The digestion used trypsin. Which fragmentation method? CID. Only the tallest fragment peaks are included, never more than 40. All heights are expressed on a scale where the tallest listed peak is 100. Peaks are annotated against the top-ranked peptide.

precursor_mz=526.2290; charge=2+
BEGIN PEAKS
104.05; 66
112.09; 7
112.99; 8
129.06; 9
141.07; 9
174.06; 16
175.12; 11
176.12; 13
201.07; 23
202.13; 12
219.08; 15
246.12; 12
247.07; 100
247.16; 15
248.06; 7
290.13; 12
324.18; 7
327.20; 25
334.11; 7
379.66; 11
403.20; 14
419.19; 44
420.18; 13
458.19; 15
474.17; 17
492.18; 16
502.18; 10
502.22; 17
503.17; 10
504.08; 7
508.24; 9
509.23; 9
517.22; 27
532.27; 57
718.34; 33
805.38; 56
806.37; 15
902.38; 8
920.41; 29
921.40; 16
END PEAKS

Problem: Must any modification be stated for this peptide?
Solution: No, there is none to report.

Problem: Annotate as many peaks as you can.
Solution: y1 +R 175.12, y3 +ED 419.19, y4 +L 532.27, y5 +W 718.34, y6 +S 805.38, y6++ 403.20, y7 +D 920.41, b2 +MD 247.07, b3 +S 334.11, b4-H2O 502.18, a2 219.08, precursor-H2O++ 517.22, immonium M 104.05, immonium R-NH3 112.09

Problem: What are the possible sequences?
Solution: MDSWLEDR
How sure: 0.99

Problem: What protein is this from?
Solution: Flavin-dependent dehydrogenase (ydiS, I3R859), residues 114 to 121.